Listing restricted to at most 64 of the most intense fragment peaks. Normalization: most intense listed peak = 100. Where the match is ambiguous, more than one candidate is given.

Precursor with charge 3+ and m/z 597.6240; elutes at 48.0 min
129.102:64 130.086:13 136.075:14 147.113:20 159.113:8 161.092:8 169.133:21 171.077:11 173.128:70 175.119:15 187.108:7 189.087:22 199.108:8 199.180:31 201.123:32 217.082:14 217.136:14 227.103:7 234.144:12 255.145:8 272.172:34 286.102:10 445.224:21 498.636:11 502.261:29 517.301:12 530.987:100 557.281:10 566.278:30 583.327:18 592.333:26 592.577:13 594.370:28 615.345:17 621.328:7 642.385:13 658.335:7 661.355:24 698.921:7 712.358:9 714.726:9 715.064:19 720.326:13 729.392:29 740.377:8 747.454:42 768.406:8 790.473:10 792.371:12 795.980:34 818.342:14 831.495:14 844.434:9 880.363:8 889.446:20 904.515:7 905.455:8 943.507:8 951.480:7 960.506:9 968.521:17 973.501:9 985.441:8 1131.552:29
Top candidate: SETQKEDPFNLTEPR - very strong, 99%
Mods: none
Chemical formula: C76H119N21O29
Calculated mass: 1789.8483 Da
Share of listed intensity explained: 17%
Bonds covered: 7 of 14
Protein: Zinc finger protein 281 (Znf281, Q99LI5)
Stretches of unproven order: S1-E2, T3-D7, P8-F9, T12-E13
Identified fragments: y1 (175.119), a2 (189.087), b2 (217.082), y2-NH3 (255.145), y2 (272.172), y4 (502.261), y5 (615.345), y6-NH3 (712.358), y6 (729.392), b7 (818.342), y8 (973.501)

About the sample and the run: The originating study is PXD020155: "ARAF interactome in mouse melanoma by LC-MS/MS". The specimen is from Mus musculus. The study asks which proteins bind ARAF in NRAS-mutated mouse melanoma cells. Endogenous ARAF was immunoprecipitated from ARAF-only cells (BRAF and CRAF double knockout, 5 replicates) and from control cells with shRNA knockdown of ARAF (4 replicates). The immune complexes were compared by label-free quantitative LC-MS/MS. Proteins were cut into peptides with trypsin. Spectra from Q Exactive HF-X, fragmentation method HCD.